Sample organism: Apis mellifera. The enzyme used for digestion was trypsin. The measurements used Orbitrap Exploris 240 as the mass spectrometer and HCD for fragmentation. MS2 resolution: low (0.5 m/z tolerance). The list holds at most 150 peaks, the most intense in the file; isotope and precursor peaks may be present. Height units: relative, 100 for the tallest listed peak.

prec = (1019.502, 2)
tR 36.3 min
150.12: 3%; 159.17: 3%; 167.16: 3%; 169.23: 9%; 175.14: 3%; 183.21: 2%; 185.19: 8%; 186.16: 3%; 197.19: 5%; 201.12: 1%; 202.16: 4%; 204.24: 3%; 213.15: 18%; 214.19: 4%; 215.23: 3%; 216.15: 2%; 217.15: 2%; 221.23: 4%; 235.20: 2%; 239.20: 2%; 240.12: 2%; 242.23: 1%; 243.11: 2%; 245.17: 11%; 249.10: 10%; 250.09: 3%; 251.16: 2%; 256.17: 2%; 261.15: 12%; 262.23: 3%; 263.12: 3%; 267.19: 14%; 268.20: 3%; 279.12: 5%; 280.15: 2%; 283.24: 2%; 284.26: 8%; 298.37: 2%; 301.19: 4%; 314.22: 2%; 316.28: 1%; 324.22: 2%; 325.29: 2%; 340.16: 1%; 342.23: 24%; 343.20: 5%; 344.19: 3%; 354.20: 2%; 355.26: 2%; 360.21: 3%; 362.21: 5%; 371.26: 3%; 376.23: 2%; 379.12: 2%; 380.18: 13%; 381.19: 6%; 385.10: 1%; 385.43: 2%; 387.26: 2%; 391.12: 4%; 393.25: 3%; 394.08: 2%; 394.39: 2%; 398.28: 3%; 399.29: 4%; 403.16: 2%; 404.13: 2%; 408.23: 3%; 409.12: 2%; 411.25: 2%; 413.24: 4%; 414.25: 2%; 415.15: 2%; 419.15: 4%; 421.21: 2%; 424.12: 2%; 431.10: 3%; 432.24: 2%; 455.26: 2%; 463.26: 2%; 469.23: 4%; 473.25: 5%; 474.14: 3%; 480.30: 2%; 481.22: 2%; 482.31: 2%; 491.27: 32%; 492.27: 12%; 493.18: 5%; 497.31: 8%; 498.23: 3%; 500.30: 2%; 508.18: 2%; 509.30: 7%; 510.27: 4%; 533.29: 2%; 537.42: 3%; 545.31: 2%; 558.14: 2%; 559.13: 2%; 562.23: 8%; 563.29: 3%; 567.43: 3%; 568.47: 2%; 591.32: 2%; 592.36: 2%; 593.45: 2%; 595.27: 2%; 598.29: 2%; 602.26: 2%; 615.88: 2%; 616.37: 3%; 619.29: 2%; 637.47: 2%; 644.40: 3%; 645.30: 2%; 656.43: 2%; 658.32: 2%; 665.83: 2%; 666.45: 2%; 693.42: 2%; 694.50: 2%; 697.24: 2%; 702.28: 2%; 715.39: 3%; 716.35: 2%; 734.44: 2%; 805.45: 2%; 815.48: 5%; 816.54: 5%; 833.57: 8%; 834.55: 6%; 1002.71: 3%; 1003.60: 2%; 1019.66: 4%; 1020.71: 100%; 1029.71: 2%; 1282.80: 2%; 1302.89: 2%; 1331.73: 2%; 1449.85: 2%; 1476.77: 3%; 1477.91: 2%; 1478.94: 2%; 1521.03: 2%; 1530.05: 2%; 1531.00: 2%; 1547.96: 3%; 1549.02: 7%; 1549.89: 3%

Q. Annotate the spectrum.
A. 150.12 -> y1 +M, 279.12 -> y2 +E, 491.27 -> y4 +PD, 562.23 -> y5 +A, 267.19 -> b2 +EH, 380.18 -> b3 +L, 509.30 -> b4 +E, 637.47 -> b5 +K, 734.44 -> b6 +P, 833.57 -> b7 +V, 1029.71 -> b9 +PV, 1476.77 -> b13, 1547.96 -> b14 +A, 261.15 -> y2-18, 376.23 -> y3-18, 473.25 -> y4-18, 249.10 -> b2-18, 362.21 -> b3-18, 619.29 -> b5-18, 815.48 -> b7-18, 239.20 -> a2, 805.45 -> a7, 492.27 -> y4 M+1, 563.29 -> y5 M+1, 1477.91 -> b13 M+1

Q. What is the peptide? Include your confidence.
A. EHLEKPVPVSNVFAPDEM
Probability correct: 0.99

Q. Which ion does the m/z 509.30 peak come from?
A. The ion observed at m/z 509.30 is b4. It represents the first 4 residues (EHLE), charge 1+.